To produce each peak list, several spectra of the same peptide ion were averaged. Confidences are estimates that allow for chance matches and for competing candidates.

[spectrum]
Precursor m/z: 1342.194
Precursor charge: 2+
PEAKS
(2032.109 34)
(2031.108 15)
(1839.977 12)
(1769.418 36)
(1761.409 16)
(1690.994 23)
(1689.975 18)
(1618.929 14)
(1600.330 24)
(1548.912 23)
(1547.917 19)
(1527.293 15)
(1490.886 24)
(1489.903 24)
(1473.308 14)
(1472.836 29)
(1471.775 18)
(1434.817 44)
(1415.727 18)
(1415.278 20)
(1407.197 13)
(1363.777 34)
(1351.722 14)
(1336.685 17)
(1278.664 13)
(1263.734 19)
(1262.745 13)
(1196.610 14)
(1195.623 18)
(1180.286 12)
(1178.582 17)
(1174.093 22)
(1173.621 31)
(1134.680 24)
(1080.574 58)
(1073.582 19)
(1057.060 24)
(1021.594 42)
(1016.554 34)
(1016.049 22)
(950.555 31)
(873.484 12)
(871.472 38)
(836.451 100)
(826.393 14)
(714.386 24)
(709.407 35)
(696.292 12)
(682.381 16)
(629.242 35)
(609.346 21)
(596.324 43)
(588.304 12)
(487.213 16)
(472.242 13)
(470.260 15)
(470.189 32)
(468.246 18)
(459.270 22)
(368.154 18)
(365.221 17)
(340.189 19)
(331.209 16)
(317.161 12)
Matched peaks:
331.209  y3 +VGR
459.270  y4 +Q
596.324  y5 +H
709.407  y6 +L
950.555  y8 +LQ
1021.594  y9 +A
1134.680  y10 +L
1262.745  y11 +Q
1363.777  y12 +T
682.381  y12 2+
1434.817  y13 +A
1547.917  y14 +L
1618.929  y15 +A
1689.975  y16 +A
2031.108  y19 +PED
1016.049  y19 2+
470.189  int ENPE
1016.554  y19 2+ 13C
1263.734  y11 13C
1548.912  y14 13C
1690.994  y16 13C
2032.109  y19 13C
Suggested sequence: Q[Gln->pyro-Glu]QVAENPEDAALATQLALQLHQVGR
Posterior probability: 0.99
PTMs: cyclisation to pyroglutamate on Q1 | Chemical formula: C115H187N35O39 | Share of listed intensity explained: 39% | Bonds covered: 14 of 24 | Source protein: Chaperedoxin (cnoX, P77395) | Residues: 207-231 | Protein's organism: Escherichia coli

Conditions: The biological material was derived from Escherichia coli. MS/MS fragmentation: HCD.